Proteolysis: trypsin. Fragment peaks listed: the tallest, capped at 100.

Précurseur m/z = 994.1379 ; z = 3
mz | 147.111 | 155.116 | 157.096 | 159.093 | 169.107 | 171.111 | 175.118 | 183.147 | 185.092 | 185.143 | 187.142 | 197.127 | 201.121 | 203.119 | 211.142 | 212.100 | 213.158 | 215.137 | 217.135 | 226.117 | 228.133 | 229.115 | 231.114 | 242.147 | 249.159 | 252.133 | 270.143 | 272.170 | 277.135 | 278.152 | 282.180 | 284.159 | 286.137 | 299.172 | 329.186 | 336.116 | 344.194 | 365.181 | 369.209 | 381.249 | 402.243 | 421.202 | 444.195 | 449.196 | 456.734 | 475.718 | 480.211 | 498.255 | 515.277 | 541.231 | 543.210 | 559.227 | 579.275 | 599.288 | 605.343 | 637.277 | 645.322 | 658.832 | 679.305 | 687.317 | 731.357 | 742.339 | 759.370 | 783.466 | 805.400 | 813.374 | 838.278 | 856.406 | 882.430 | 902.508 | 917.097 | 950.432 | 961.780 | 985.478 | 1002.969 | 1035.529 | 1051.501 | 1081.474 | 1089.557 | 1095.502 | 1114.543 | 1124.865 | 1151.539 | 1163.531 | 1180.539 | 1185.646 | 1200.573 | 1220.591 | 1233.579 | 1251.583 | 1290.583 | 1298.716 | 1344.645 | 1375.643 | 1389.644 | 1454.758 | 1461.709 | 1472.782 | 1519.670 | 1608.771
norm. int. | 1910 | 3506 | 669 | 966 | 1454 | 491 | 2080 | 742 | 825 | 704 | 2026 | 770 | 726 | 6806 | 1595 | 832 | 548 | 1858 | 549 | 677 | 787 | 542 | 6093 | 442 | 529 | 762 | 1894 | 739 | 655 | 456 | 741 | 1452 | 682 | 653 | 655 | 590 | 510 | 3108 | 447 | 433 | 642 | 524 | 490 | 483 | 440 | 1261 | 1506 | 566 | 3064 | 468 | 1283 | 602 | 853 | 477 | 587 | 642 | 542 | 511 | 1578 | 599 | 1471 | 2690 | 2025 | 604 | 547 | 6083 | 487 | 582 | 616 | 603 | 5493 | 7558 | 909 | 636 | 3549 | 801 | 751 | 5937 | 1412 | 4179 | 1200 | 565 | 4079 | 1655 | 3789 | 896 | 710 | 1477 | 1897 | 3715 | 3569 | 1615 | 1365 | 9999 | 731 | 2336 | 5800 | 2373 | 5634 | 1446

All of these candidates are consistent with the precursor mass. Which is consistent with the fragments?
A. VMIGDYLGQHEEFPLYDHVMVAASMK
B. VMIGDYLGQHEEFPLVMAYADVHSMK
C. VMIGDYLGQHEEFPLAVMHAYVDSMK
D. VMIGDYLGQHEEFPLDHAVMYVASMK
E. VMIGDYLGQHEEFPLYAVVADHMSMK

VMIGDYLGQHEEFPLAVMHAYVDSMK, labeled C. b and y ions matched to peaks: 15 for A, 17 for B, 22 for C, 15 for D and 15 for E.

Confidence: secure
Annotation: 147.11 is y1 | 278.15 is y2 | 365.18 is y3 | 480.21 is y4 | 579.28 is y5 | 742.34 is y6 | 813.37 is y7 | 950.43 is y8 | 475.72 is y8++ | 1081.47 is y9 | 541.23 is y9++ | 1180.54 is y10 | 1251.58 is y11 | 1461.71 is y13 | 731.36 is y13++ | 1608.77 is y14 | 1151.54 is y20++ | 1290.58 is y22++ | 1375.64 is y24++ | 231.11 is b2 | 344.19 is b3 | 679.31 is b6 | 1519.67 is b13 | 1233.58 is y11-H2O | 856.41 is b15-H2O++ | 203.12 is a2 | 171.11 is int(IG) | 183.15 is int(PL-CO) | 211.14 is int(PL) | 286.14 is int(IGD) | 336.12 is int(GDY) | 381.25 is int(PLAV) | 449.20 is int(IGDY)
Probable second peptide in the scan: APLSAAVTEEISLATQLNR, 2+, precursor 992.54. Ions: 175.12 is y1 | 282.18 is b3 | 369.21 is b4 | 402.24 is y3 | 1454.76 is b15